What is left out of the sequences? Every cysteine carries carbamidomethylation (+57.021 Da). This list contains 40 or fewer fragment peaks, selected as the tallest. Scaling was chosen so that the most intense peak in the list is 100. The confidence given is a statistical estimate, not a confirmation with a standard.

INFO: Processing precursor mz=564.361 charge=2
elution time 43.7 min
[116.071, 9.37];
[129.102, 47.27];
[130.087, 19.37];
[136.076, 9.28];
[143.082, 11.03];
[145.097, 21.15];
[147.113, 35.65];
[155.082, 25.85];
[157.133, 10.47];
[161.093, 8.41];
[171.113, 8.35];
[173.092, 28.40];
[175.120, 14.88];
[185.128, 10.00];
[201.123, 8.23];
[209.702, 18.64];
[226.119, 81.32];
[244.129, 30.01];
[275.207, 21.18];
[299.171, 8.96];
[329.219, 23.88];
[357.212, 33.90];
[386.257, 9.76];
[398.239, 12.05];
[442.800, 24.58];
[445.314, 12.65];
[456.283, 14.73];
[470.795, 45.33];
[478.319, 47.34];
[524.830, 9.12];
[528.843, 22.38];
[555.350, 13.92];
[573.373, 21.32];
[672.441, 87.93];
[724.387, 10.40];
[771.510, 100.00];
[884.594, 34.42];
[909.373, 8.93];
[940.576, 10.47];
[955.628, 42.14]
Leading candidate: ATALVVQAVKK, confident, 99%
PTMs: none | Molecular formula: C51H94N14O14 | Bonds covered: 9 of 10 | Source protein: Serine/threonine-protein kinase ULK3 (ULK3, Q6PHR2) | Position in protein: 284-294 | Measured neutral mass: 1126.707 Da
Peaks accounted for:
129.10  y1-H2O
130.09  y1-NH3
145.10  a2
147.11  y1
155.08  b2-H2O
157.13  int(AL-CO)
171.11  int(AV)
173.09  b2
185.13  int(AL)
226.12  b3-H2O
244.13  b3
275.21  y2
299.17  int(VQA)
329.22  a4
357.21  b4
386.26  y7++
398.24  int(VVQA)
442.80  y8++
445.31  y4
456.28  b5
478.32  y9++
528.84  y10++
555.35  b6
573.37  y5
672.44  y6
771.51  y7
884.59  y8
955.63  y9

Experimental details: The sample was obtained from Homo sapiens. The sample: material: cultured breast cancer cells; fraction: 01. Digestion of the proteins employed trypsin. Fragmentation type: HCD.